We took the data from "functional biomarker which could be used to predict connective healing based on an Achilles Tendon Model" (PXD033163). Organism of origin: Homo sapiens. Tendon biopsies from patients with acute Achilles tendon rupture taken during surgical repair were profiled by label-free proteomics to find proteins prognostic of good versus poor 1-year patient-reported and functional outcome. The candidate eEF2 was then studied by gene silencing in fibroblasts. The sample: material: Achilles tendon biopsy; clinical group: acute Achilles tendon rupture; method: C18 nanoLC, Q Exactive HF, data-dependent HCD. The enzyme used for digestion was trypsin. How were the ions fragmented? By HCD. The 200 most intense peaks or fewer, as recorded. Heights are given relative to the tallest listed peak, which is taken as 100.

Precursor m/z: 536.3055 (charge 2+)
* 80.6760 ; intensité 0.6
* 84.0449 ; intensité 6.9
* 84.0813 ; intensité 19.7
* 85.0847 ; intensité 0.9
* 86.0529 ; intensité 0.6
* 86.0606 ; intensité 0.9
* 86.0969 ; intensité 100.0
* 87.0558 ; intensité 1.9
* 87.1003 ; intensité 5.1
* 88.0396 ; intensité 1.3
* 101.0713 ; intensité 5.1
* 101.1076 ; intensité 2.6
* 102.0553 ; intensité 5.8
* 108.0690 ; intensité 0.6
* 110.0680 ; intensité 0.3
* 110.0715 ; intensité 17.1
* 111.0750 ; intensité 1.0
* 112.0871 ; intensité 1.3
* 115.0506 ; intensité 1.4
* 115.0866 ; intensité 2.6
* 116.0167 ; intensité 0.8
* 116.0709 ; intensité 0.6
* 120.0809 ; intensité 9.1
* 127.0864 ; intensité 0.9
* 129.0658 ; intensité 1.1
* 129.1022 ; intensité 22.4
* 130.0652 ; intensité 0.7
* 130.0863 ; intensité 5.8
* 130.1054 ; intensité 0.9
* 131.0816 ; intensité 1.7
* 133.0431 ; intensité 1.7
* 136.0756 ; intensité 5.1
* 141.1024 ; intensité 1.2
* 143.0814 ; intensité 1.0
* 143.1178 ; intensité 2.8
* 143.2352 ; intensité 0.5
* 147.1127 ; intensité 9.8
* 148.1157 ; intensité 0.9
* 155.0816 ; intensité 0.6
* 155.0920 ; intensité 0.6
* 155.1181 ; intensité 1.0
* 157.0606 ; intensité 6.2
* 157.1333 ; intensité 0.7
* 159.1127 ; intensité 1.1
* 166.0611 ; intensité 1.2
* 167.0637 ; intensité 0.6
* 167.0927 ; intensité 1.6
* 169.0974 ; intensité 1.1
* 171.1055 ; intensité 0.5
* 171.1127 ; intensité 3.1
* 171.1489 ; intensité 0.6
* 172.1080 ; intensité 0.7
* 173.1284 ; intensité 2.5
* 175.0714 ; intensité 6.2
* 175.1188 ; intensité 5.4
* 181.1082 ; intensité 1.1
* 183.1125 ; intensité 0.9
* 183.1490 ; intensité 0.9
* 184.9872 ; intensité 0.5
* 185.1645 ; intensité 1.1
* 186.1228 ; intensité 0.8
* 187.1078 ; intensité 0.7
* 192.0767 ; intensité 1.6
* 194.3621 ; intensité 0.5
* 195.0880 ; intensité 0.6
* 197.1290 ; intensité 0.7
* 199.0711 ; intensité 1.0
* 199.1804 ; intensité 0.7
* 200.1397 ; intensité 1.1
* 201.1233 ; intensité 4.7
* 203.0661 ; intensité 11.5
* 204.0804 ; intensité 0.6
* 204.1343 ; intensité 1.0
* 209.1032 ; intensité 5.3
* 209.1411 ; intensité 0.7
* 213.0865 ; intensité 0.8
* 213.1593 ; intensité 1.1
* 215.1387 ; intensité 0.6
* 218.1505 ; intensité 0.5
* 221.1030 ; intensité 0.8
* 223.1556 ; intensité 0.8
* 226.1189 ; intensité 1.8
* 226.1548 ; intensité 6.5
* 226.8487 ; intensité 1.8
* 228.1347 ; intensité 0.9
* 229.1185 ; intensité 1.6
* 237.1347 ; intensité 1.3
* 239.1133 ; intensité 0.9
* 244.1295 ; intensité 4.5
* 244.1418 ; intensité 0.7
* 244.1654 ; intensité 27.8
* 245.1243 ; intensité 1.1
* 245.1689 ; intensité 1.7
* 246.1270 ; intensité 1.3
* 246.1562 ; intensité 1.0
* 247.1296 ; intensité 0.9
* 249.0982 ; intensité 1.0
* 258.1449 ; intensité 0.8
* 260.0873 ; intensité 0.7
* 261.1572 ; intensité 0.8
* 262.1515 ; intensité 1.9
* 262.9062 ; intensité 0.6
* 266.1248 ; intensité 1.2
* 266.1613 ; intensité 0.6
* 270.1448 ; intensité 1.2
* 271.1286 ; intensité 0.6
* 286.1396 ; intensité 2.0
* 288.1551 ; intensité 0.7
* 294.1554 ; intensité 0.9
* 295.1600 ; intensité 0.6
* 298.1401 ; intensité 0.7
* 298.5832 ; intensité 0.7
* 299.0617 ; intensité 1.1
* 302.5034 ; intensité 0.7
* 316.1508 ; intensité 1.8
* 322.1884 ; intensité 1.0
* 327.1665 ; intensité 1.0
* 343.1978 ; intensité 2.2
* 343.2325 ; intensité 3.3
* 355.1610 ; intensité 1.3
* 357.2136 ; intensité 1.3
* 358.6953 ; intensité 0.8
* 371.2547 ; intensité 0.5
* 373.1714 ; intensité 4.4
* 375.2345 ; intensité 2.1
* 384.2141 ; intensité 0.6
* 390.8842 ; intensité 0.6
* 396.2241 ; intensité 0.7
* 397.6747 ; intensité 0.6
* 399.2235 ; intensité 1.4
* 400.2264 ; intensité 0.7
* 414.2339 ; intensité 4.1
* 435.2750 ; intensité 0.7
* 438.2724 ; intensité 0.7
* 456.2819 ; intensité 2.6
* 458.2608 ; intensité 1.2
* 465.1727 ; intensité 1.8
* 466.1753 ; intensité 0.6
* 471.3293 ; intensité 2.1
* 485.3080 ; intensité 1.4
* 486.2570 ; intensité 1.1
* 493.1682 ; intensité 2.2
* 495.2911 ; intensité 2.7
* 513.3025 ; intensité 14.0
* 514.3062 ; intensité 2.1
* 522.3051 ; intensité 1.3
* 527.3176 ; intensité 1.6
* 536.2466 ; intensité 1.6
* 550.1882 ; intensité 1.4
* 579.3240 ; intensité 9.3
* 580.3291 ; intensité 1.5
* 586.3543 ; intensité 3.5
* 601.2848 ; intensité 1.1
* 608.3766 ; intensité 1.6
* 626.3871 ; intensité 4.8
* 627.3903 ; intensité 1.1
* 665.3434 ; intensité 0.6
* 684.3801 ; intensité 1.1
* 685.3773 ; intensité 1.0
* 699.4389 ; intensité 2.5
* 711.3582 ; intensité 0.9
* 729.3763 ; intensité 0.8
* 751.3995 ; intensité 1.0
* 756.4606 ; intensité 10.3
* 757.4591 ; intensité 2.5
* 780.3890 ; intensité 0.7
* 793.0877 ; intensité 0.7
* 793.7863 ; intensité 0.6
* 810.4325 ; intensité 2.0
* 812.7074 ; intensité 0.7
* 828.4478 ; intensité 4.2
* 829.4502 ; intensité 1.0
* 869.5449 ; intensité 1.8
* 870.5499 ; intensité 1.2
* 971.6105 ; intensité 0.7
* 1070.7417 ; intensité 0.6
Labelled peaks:
  86.0969 immonium L/I
  244.1654 y2
  129.1022 y1-H2O
  84.0813 immonium K-NH3
  203.0661 b2
  756.4606 y7
  147.1127 y1
  226.1548 y2-H2O
  175.0714 a2
  130.0863 y1-NH3
  87.1003 immonium L/I iso1
  201.1233 int DL-CO
  244.1295 int DK
  373.1714 b4
  828.4478 b8
  414.2339 int GLDK
  586.3543 y5
  343.2325 y3
  171.1127 int LG
  143.1178 int LG-CO
  456.2819 int LDKV
  101.1076 immonium K
  757.4591 y7 iso1
  699.4389 y6
  343.1978 int DKV
  471.3293 y4
  810.4325 b8-H2O
  286.1396 int DLG
  316.1508 b3
  869.5449 y8
  245.1689 y2 iso1
  229.1185 int DL
  399.2235 int DLGL
  88.0396 immonium D
  357.2136 int LDK
  355.1610 b4-H2O
  458.2608 a5
  870.5499 y8 iso1
  486.2570 b5
  601.2848 b6
  829.4502 b8 iso1
  148.1157 y1 iso1
  130.1054 y1-H2O iso1
  85.0847 immonium K-NH3 iso1
  729.3763 b7
  435.2750 y8²⁺
  288.1551 a3
  400.2264 int DLGL iso1
  298.1401 b3-H2O
  197.1290 int VP
Peptide matches:
1) SDLGLDKVPK [very high, 99%]
Molecular formula: C47H82N12O16
Calculated mass: 1070.5972 Da
Bonds covered: 8 of 9
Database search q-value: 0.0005
Protein: Decorin (DCN, P07585)
Residues: 68-77
Cleavage: one end was not made by the enzyme
Order not shown by the fragments: S1-D2